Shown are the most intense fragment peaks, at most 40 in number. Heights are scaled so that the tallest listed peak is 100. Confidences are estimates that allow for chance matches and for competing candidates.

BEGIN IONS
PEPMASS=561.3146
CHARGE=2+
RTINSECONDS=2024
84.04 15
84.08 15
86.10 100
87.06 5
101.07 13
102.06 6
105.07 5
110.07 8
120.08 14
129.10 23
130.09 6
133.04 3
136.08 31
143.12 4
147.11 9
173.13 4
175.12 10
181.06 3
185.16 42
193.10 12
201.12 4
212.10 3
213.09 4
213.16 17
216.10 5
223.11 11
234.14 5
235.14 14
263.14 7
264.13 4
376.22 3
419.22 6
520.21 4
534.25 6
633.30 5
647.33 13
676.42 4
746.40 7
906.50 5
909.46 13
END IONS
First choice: IVYVIDNASK
Confidence: 99%
Elemental formula: C51H84N12O16
Theoretical neutral mass: 1120.6128 Da
Precursor error: +1.6 ppm
Backbone bonds with an ion: 7 of 9
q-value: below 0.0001
Measured neutral mass: 1120.615 Da
Annotation: Imm-L/I at 86.10 | a2 at 185.16 | Imm-Y at 136.08 | y1-H2O at 129.10 | b2 at 213.16 | Imm-K-NH3 at 84.08 | int. VY-CO at 235.14 | y6 at 647.33 | y8 at 909.46 | y1 at 147.11 | int. VY at 263.14 | y7 at 746.40 | y4 at 419.22 | y5 at 534.25 | y1-NH3 at 130.09 | Imm-N at 87.06 | y2 at 234.14 | b3 at 376.22

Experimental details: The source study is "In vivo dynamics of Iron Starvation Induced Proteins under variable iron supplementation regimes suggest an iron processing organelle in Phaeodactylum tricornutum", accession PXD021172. organism=Phaeodactylum tricornutum. The sample: material: cells. For digestion, trypsin was used. Instrument for these spectra: Q Exactive Plus.